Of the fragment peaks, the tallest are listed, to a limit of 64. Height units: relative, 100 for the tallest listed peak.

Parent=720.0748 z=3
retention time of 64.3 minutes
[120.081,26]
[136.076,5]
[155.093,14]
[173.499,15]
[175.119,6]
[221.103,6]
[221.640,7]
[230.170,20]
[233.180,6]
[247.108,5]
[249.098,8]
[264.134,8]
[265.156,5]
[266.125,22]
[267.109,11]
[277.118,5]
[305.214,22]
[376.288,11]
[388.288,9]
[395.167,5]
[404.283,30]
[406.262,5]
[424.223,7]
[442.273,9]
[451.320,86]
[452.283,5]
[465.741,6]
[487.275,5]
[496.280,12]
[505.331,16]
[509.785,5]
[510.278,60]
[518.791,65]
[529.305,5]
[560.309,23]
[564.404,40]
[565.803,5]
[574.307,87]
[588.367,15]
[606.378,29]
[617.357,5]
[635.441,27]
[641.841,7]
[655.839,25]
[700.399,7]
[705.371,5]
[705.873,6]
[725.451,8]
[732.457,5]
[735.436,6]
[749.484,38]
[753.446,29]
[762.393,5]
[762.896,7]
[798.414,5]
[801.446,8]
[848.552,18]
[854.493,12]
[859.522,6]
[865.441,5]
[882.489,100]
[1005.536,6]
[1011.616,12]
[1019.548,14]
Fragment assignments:
120.081,imm(F)
136.076,imm(Y)
249.098,internal EH-H2O
266.125,internal HQ
267.109,internal EH
277.118,internal FE
305.214,whole tag
376.288,a1
395.167,internal EHQ
404.283,b1
451.320,y1
505.331,b2
510.278,b6²⁺
564.404,y2
574.307,b7²⁺
588.367,b3-H2O
606.378,b3
635.441,y3
655.839,b8²⁺
705.371,b9²⁺
705.873,b9²⁺ 13C
725.451,a4
732.457,y4-NH3
735.436,b4-H2O
749.484,y4
753.446,b4
762.393,b10²⁺
762.896,b10²⁺ 13C
848.552,y5
854.493,a5
882.489,b5
1011.616,y6
1019.548,b6
What it could be:
1. [TMTpro]-VTTFEHQYVNAIK[TMTpro]	0.99
Chemical formula: C87[13C]14H158N20[15N]4O27; Theoretical neutral mass: 2157.2079 Da; Cleavages seen: 12 of 12; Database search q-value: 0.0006; Taxon: Rattus norvegicus; Precursor neutral mass: 2157.203 Da; Residues whose order the peaks leave open: none

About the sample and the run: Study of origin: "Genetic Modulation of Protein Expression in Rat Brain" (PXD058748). Species: Rattus norvegicus. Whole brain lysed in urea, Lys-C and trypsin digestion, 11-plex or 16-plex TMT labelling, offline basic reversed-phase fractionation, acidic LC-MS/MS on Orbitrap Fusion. Recorded for this sample: material: whole brain. The enzyme used for digestion was trypsin. Instrument used: Orbitrap Fusion. Fragmentation used: HCD.